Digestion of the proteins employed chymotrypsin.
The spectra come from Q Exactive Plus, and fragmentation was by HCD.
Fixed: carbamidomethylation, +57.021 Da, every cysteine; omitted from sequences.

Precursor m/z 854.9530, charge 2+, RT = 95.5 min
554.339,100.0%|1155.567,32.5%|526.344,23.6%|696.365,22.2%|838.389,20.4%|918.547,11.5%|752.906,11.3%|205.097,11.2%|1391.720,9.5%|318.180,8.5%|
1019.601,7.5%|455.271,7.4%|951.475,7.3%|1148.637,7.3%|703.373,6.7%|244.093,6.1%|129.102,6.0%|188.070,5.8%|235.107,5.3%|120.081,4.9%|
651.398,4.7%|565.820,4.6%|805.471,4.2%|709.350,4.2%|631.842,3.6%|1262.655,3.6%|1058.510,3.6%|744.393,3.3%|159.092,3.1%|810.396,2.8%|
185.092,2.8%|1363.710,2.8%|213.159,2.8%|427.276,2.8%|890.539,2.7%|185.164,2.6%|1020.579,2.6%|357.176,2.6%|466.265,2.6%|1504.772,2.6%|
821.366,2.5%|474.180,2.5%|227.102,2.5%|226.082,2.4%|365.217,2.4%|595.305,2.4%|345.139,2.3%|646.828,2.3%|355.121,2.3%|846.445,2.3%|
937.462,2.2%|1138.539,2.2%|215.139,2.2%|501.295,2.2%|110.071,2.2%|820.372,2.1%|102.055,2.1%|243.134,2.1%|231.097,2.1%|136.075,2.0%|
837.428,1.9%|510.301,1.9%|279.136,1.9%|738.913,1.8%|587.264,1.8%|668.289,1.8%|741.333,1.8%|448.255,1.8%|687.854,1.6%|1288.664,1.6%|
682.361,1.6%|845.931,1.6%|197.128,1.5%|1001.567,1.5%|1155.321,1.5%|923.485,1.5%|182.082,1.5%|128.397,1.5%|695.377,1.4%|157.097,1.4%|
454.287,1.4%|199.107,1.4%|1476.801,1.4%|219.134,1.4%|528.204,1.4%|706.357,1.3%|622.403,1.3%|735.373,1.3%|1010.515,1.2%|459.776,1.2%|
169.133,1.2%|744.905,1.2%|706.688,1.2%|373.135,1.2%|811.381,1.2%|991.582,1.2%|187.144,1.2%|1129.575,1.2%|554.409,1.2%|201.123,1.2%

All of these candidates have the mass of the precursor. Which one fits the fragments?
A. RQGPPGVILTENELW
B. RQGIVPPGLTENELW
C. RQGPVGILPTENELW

Select B (RQGIVPPGLTENELW).

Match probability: 0.99
Fragment assignments: 205.097 -> y1 | 318.180 -> y2 | 1058.510 -> y9 | 1155.567 -> y10 | 455.271 -> b4 | 554.339 -> b5 | 805.471 -> b8 | 918.547 -> b9 | 459.776 -> b9++ | 1019.601 -> b10 | 510.301 -> b10++ | 1148.637 -> b11 | 631.842 -> b12++ | 1391.720 -> b13 | 696.365 -> b13++ | 752.906 -> b14++ | 1138.539 -> y10-NH3 | 501.295 -> b10-H2O++ | 565.820 -> b11-H2O++ | 687.854 -> b13-NH3++ | 744.393 -> b14-NH3++ | 427.276 -> a4 | 526.344 -> a5 | 846.445 -> parent-NH3++ | 169.133 -> internal VP-CO | 185.164 -> internal IV-CO | 187.144 -> internal LT-CO | 197.128 -> internal VP | 213.159 -> internal IV | 215.139 -> internal LT | 226.082 -> internal EN-H2O | 231.097 -> internal TE | 243.134 -> internal EL | 244.093 -> internal EN | 345.139 -> internal TEN | 355.121 -> internal ENE-H2O | 357.176 -> internal NEL | 365.217 -> internal PPGL | 373.135 -> internal ENE | 466.265 -> internal PPGLT | 474.180 -> internal TENE | 595.305 -> internal PPGLTE | 102.055 -> imm(E) | 159.092 -> imm(W)